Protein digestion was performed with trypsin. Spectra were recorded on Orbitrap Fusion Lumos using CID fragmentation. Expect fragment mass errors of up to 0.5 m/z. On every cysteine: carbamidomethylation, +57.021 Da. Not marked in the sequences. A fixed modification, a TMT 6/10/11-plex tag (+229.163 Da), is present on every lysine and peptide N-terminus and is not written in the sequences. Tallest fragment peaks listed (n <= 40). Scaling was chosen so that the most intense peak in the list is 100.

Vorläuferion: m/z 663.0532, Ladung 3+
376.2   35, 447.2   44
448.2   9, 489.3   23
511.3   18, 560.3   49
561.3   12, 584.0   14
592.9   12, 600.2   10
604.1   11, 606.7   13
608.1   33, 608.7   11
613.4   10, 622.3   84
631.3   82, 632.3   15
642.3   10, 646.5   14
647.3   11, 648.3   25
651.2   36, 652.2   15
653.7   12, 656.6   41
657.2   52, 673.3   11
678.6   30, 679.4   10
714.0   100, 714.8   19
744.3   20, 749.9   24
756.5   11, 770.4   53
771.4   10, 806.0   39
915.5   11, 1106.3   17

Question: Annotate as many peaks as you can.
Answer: {"y1": 376.2, "y2": 489.3, "y3": 560.3, "y4": 631.3, "y5": 744.3, "y14(2+)": 806.0, "b9": 1106.3, "b10(2+)": 622.3, "b11(2+)": 678.6, "b13(2+)": 749.9, "y11-H2O(2+)": 646.5, "b10-H2O(2+) or y4-H2O": 613.4, "precursor-H2O(3+)": 657.2, "y3+i": 561.3, "y4+i": 632.3}

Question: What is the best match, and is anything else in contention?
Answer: FDSVGGLSNHIAALK
Certainty: very strong

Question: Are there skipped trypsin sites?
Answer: There are none.

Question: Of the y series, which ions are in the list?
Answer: y1, y2, y3, y4, y5 and y14.

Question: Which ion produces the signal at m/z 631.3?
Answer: The ion at m/z 631.3 is y4, corresponding to the last 4 residues (AALK), charge 1+.